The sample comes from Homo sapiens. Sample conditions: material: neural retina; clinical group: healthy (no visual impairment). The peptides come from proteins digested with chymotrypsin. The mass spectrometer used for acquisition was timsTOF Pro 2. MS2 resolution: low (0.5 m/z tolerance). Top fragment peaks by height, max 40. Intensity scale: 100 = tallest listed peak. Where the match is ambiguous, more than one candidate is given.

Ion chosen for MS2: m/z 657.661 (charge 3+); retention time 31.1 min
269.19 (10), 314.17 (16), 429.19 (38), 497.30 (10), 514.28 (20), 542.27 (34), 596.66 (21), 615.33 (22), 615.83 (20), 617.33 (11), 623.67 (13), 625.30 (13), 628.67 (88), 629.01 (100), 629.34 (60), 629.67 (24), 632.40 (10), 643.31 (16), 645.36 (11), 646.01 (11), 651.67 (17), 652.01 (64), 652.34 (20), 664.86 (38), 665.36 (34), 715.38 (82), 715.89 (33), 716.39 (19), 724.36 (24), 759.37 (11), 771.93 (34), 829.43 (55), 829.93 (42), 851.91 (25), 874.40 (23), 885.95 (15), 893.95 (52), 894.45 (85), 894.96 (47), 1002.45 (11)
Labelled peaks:
269.19	y2
314.17	b3
429.19	b4
497.30	y4
514.28	a5
542.27	b5
596.66	y15^3
615.33	y10^2 or a6
625.30	b6-H2O
629.01	y16^3
643.31	b6
652.01	precursor-H2O^3
715.38	y12^2
724.36	b7-H2O
759.37	y6
771.93	y13^2
829.43	y14^2
851.91	b15^2
874.40	y7
893.95	y15^2
1002.45	y8
Sequence: SPEDLTVKVQDDFVEIH
Match probability: 99%
PTMs: none | Formula: C87H135N21O31 | Calculated monoisotopic mass: 1969.9633 Da | Protein match: Alpha-crystallin A chain (CRYAA, P02489) | Residues: 81-97 | Measured neutral mass: 1969.961 Da | Residues the ladder does not order: V7-V9, D12-F13, V14-E15, I16-H17